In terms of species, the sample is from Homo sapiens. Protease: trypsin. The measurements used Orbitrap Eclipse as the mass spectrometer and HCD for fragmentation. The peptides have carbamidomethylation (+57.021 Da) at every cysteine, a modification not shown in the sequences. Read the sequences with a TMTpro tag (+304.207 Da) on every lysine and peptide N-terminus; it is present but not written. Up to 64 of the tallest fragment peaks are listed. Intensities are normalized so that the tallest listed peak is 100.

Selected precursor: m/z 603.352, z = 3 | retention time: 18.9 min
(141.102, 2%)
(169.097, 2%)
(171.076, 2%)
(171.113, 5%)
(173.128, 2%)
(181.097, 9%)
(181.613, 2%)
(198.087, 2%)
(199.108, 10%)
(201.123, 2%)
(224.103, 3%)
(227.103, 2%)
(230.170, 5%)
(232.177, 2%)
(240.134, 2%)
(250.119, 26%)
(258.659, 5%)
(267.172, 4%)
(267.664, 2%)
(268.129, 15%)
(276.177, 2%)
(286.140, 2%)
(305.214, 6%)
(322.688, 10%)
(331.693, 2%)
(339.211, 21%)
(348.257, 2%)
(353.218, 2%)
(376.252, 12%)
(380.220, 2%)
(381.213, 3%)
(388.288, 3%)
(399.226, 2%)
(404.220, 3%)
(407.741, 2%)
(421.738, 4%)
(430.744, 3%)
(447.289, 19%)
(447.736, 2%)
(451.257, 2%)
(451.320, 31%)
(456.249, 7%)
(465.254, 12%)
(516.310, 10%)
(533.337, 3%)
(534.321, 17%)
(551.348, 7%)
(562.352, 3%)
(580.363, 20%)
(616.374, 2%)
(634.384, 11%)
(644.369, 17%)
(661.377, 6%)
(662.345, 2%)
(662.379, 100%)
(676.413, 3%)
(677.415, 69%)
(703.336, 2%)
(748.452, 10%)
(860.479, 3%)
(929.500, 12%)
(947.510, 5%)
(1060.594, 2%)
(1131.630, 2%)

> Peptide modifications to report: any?
No, none to report.

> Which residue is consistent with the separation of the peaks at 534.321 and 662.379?
Gap: 128.058 | Match: glutamine (Q) | Residue mass: 128.059

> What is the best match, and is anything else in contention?
1) AASQPTSLAPEK 0.99

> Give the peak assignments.
internal-AP-CO at 141.102, internal-AP at 169.097, internal-PT-CO at 171.113, internal-SL-CO at 173.128, internal-PT-H2O at 181.097, internal-PT at 199.108, internal-SL at 201.123, internal-PE at 227.103, internal-PTS-H2O at 268.129, internal-PTS at 286.140, intact tag at 305.214, y3++ at 339.211, a1+ at 348.257, b1+ at 376.252, internal-PTSL at 399.226, b2+ at 447.289, y1+ at 451.320, b3-H2O+ at 516.310, b3+ at 534.321, y2-H2O+ at 562.352, y2+ at 580.363, a4+ at 634.384, b4-H2O+ at 644.369, b4+ at 662.379, y3+ at 677.415, y4+ at 748.452, b6+ at 860.479, b7-H2O+ at 929.500, b7+ at 947.510, b8+ at 1060.594, b9+ at 1131.630

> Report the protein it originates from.
Membrane-bound acylglycerophosphatidylinositol O-acyltransferase MBOAT7 (MBOAT7, Q96N66), residues 457 to 468.

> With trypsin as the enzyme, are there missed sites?
None present.